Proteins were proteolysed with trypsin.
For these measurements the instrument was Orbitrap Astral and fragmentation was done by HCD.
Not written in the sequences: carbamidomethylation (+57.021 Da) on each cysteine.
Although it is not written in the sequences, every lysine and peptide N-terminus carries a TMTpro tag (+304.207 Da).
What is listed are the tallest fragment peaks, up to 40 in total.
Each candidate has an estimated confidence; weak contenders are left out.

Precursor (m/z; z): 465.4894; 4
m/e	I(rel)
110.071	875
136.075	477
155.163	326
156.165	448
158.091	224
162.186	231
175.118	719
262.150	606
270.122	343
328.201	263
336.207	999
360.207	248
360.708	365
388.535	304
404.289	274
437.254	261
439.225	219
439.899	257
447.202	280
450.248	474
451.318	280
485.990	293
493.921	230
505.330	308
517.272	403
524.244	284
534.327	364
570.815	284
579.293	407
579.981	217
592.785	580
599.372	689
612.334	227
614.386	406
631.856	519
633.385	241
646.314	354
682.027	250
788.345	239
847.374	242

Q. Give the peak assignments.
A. immonium H (110.07) | y1-17 (158.09) | y1 (175.12) | y2 (262.15) | b5(2+) (450.25) | b2 (505.33) | y4 (524.24) | b3 (633.39) | y7 (847.37)

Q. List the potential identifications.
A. ISQEHLADHFDSR [99%]

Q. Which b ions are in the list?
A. b2, b3 and b5.

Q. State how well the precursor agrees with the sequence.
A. The computed m/z is 465.4896; the error is therefore -0.5 ppm.